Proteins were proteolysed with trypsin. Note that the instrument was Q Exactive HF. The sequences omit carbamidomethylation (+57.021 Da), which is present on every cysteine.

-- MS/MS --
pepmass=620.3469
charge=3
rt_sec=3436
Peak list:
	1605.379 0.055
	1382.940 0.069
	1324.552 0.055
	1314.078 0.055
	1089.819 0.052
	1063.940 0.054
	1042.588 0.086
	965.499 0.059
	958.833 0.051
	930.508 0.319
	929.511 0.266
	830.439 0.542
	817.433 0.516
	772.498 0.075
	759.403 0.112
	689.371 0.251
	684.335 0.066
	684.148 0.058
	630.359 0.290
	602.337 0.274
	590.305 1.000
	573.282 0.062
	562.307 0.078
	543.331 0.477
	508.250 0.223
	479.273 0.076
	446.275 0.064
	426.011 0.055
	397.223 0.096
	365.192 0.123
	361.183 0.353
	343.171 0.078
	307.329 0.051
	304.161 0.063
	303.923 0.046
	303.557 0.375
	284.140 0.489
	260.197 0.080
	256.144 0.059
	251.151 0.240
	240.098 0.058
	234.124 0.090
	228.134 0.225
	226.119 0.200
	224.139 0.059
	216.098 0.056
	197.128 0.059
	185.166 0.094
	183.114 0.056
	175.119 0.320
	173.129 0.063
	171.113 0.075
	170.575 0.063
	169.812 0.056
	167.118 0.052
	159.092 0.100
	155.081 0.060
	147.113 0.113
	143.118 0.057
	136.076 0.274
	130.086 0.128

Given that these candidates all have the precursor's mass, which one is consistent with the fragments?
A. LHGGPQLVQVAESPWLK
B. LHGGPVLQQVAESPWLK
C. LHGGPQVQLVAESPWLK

LHGGPQVQLVAESPWLK, choice C.

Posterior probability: 0.99
Labelled peaks:
130.09 y1-NH3
143.12 int VA-CO
147.11 y1
155.08 int GP
159.09 immonium W
171.11 int VA
226.12 int PQ
228.13 int QV
251.15 b2
256.14 int PW-CO
260.20 y2
284.14 int PW
365.19 b4
397.22 int PWL
446.28 y3
543.33 y4
562.31 a6
573.28 b6-NH3
590.31 b6
630.36 y5
689.37 b7
759.40 y6
817.43 b8
830.44 y7
929.51 y8
930.51 b9
1042.59 y9